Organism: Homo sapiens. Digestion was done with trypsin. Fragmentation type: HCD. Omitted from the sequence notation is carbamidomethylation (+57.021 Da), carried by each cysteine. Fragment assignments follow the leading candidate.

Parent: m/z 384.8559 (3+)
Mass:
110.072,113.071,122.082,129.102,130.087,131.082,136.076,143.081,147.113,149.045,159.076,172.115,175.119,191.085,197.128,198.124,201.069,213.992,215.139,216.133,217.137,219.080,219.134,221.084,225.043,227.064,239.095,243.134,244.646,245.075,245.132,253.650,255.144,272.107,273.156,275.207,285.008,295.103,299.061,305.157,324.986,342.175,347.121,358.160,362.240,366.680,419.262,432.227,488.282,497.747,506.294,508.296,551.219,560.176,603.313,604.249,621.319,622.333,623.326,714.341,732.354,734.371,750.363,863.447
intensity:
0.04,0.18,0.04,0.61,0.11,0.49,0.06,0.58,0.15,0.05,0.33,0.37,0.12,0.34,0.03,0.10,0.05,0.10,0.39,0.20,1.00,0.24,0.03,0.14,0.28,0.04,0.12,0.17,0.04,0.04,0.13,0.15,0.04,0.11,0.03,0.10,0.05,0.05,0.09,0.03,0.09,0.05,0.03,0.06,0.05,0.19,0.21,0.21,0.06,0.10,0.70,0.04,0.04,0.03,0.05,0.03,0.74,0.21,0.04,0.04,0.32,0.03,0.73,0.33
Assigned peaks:
* 129.102 = y1-H2O
* 130.087 = y1-NH3
* 131.082 = a2
* 147.113 = y1
* 159.076 = b2
* 191.085 = int. SM-CO
* 198.124 = int. SK-H2O
* 201.069 = int. SM-H2O
* 215.139 = int. LE-CO
* 216.133 = int. SK
* 217.137 = int. ML-CO
* 219.080 = int. SM
* 227.064 = int. ED-H2O
* 243.134 = int. LE
* 244.646 = y5-H2O++
* 245.075 = int. ED
* 245.132 = int. ML
* 253.650 = y5++
* 255.144 = int. GSK-H2O
* 272.107 = b3-H2O
* 273.156 = int. GSK
* 275.207 = y2
* 347.121 = int. DSGS
* 358.160 = int. LED
* 362.240 = y3
* 366.680 = y7-H2O++
* 419.262 = y4
* 432.227 = y8++
* 488.282 = y5-H2O
* 497.747 = y9++
* 506.294 = y5
* 603.313 = y6-H2O
* 621.319 = y6
* 732.354 = y7-H2O
* 750.363 = y7
* 863.447 = y8
Ranking:
1) ASMLEDSGSKK (prob. 99%)
Modifications: none
Bonds covered: 9 of 10
Taxon: Homo sapiens
Observed mass: 1151.546 Da
Order not fixed by the main ion series: A1-S2